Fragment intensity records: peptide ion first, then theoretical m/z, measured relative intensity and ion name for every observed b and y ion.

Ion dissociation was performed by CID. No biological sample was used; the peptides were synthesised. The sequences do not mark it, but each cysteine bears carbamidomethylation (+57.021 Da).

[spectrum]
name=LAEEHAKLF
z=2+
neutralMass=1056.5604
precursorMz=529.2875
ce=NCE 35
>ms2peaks
166.09: 9 [y1]
185.13: 9 [b2]
279.17: 19 [y2]
314.17: 5 [b3]
372.71: 4 [y6^2]
390.21: 11 [b7^2]
407.27: 9 [y3]
437.23: 16 [y7^2]
443.21: 7 [b4]
446.75: 100 [b8^2]
472.75: 28 [y8^2]
478.30: 16 [y4]
580.27: 9 [b5]
615.36: 16 [y5]
651.31: 18 [b6]
744.40: 9 [y6]
779.40: 32 [b7]
873.45: 14 [y7]
892.49: 14 [b8]
944.48: 4 [y8]

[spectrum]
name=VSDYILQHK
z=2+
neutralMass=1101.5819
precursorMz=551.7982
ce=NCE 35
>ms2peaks
187.11: 5 [b2]
284.17: 22 [y2]
302.13: 13 [b3]
401.23: 24 [y6^2]
412.23: 14 [y3]
458.75: 59 [y7^2]
465.20: 12 [b4]
502.26: 100 [y8^2]
525.31: 69 [y4]
578.28: 13 [b5]
638.40: 48 [y5]
691.37: 8 [b6]
801.46: 35 [y6]
819.42: 5 [b7]
916.49: 40 [y7]
956.48: 14 [b8]
1003.52: 16 [y8]

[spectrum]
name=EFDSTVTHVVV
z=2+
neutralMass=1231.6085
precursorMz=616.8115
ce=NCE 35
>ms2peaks
217.15: 4 [y2]
277.12: 2 [b2]
392.15: 1 [b3]
453.28: 3 [y4]
459.20: 2 [b8^2]
479.18: 2 [b4]
508.74: 36 [b9^2]
552.29: 2 [y10^2]
554.33: 8 [y5]
558.27: 100 [b10^2]
580.22: 7 [b5]
653.40: 3 [y6]
679.29: 2 [b6]
754.45: 3 [y7]
841.48: 3 [y8]
917.40: 2 [b8]
956.50: 5 [y9]
1016.47: 27 [b9]
1115.54: 10 [b10]

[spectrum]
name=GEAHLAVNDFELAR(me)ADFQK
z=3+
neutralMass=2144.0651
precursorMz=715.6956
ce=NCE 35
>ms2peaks
258.11: 1 [b3]
304.66: 1 [y5^2]
395.17: 11 [b4]
396.70: 1 [b8^2]
422.24: 15 [y3]
454.22: 1 [b9^2]
481.77: 4 [y8^2]
508.25: 21 [b5]
527.75: 1 [b10^2]
537.27: 2 [y4]
546.30: 2 [y9^2]
579.29: 12 [b6]
592.27: 2 [b11^2]
608.30: 2 [y5]
619.83: 21 [y10^2]
648.81: 5 [b12^2]
677.34: 2 [y11^2]
678.36: 10 [b7]
684.33: 5 [b13^2]
734.36: 16 [y12^2]
769.39: 5 [b14^2]
778.42: 2 [y6]
783.90: 31 [y13^2]
792.40: 2 [b8]
804.91: 1 [b15^2]
819.42: 100 [y14^2]
849.46: 2 [y7]
862.42: 41 [b16^2]
875.96: 82 [y15^2]
907.43: 9 [b9]
935.96: 12 [b17^2]
944.49: 15 [y16^2]
962.54: 3 [y8]
980.01: 6 [y17^2]
999.99: 27 [b18^2]
1091.58: 2 [y9]
1183.54: 2 [b11]
1238.65: 1 [y10]

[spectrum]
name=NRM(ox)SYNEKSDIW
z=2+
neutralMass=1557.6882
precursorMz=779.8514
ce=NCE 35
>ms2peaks
271.15: 6 [b2]
318.18: 8 [y2]
418.19: 4 [b3]
505.22: 8 [b4]
520.24: 10 [y4]
563.75: 16 [b9^2]
621.26: 75 [b10^2]
648.34: 22 [y5]
668.28: 39 [b5]
677.81: 100 [b11^2]
722.83: 4 [y11^2]
782.33: 4 [b6]
891.42: 4 [y7]
911.37: 53 [b7]
1039.46: 25 [b8]
1126.49: 4 [b9]
1241.52: 12 [b10]

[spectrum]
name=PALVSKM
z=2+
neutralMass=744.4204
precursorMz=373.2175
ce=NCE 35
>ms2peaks
150.06: 20 [y1]
169.10: 55 [b2]
278.15: 5 [y2]
282.18: 27 [b3]
289.17: 6 [y5^2]
298.69: 10 [b6^2]
324.69: 2 [y6^2]
365.19: 52 [y3]
381.25: 12 [b4]
464.25: 35 [y4]
468.28: 16 [b5]
577.34: 100 [y5]
596.38: 26 [b6]
648.37: 29 [y6]

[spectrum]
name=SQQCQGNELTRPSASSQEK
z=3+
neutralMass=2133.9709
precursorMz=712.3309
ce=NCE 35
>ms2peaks
216.10: 4 [b2]
344.16: 4 [b3]
417.20: 2 [y8^2]
495.25: 9 [y9^2]
504.19: 3 [b4]
545.78: 15 [y10^2]
578.28: 1 [y5]
602.32: 9 [y11^2]
632.25: 3 [b5]
651.80: 4 [b11^2]
666.84: 9 [y12^2]
689.27: 15 [b6]
700.32: 9 [b12^2]
723.86: 7 [y13^2]
743.84: 2 [b13^2]
752.37: 53 [y14^2]
816.40: 33 [y15^2]
833.40: 14 [y8]
896.42: 83 [y16^2]
932.35: 1 [b8]
960.45: 100 [y17^2]

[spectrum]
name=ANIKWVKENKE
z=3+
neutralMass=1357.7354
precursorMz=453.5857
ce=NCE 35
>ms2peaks
148.06: 6 [y1]
186.09: 21 [b2]
260.12: 1 [y4^2]
276.16: 3 [y2]
299.17: 8 [b3]
324.17: 8 [y5^2]
356.71: 4 [b6^2]
373.71: 5 [y6^2]
390.20: 13 [y3]
420.76: 8 [b7^2]
427.27: 9 [b4]
466.75: 28 [y7^2]
485.28: 8 [b8^2]
519.24: 17 [y4]
530.79: 60 [y8^2]
542.30: 8 [b9^2]
587.33: 100 [y9^2]
606.35: 76 [b10^2]
613.35: 12 [b5]
644.36: 23 [y10^2]
647.34: 11 [y5]
712.41: 12 [b6]
746.40: 9 [y6]
932.48: 7 [y7]

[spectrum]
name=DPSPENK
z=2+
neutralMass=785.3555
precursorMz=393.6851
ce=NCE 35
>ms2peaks
147.11: 7 [y1]
213.09: 93 [b2]
244.13: 7 [y4^2]
261.16: 33 [y2]
287.65: 63 [y5^2]
300.12: 52 [b3]
336.17: 96 [y6^2]
487.25: 100 [y4]
526.21: 22 [b5]
574.28: 96 [y5]
640.26: 4 [b6]

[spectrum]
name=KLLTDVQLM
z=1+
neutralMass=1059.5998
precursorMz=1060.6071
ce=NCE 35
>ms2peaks
355.27: 2 [b3]
456.32: 3 [b4]
571.34: 15 [b5]
670.41: 38 [b6]
706.34: 2 [y6]
798.47: 37 [b7]
819.43: 3 [y7]
911.56: 100 [b8]
932.51: 3 [y8]

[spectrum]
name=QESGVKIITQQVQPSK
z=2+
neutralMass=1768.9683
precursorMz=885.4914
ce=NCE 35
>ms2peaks
331.20: 67 [y3]
345.14: 3 [b3]
402.16: 2 [b4]
458.25: 1 [y8^2]
459.26: 11 [y4]
501.23: 8 [b5]
542.80: 2 [b10^2]
558.32: 13 [y5]
606.83: 4 [b11^2]
629.33: 5 [b6]
635.38: 8 [y11^2]
656.37: 3 [b12^2]
684.91: 7 [y12^2]
686.38: 16 [y6]
713.42: 12 [y13^2]
720.40: 7 [b13^2]
742.41: 16 [b7]
756.94: 78 [y14^2]
768.92: 1 [b14^2]
812.44: 10 [b15^2]
814.44: 13 [y7]
821.46: 34 [y15^2]
855.49: 26 [b8]
915.49: 85 [y8]
956.54: 7 [b9]
1028.57: 100 [y9]
1084.60: 10 [b10]
1141.66: 67 [y10]
1212.66: 4 [b11]
1269.75: 53 [y11]
1311.73: 22 [b12]
1368.82: 5 [y12]
1425.84: 6 [y13]
1439.79: 71 [b13]
1512.87: 7 [y14]

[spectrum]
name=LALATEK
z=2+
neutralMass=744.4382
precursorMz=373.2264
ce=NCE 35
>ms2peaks
185.13: 38 [b2]
281.17: 4 [y5^2]
298.21: 6 [b3]
448.24: 16 [y4]
561.32: 100 [y5]
632.36: 15 [y6]

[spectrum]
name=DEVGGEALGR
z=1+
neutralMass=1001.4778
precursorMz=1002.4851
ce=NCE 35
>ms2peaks
416.26: 9 [y4]
602.33: 2 [y6]
658.27: 4 [b7]
659.35: 2 [y7]
758.42: 44 [y8]
828.37: 2 [b9]
887.46: 100 [y9]